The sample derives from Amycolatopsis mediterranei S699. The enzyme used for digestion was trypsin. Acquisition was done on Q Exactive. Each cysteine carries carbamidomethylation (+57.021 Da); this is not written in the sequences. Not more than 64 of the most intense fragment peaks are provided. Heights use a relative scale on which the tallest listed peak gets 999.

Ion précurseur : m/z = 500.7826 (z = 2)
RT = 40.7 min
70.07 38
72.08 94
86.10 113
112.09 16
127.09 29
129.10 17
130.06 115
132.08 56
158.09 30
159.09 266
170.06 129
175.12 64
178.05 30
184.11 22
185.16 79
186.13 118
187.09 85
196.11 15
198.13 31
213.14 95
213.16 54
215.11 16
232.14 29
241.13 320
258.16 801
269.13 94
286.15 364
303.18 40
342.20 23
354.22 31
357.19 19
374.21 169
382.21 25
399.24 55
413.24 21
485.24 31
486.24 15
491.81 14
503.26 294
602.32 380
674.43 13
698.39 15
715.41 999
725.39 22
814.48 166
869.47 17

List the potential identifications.
WVLVEAAGR
Conf.: 99%

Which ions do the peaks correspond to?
[(175.12, "y1"), (232.14, "y2"), (303.18, "y3"), (374.21, "y4"), (503.26, "y5"), (602.32, "y6"), (715.41, "y7"), (814.48, "y8"), (286.15, "b2"), (399.24, "b3"), (698.39, "b6"), (158.09, "y1-NH3"), (215.11, "y2-NH3"), (357.19, "y4-NH3"), (485.24, "y5-H2O"), (258.16, "a2"), (185.16, "internal VL-CO"), (213.16, "internal VL"), (342.20, "internal LVE"), (413.24, "internal LVEA"), (72.08, "V immonium"), (86.10, "L/I immonium"), (112.09, "R-NH3 immonium"), (159.09, "W immonium")]

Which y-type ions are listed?
y1, y2, y3, y4, y5, y6, y7 and y8.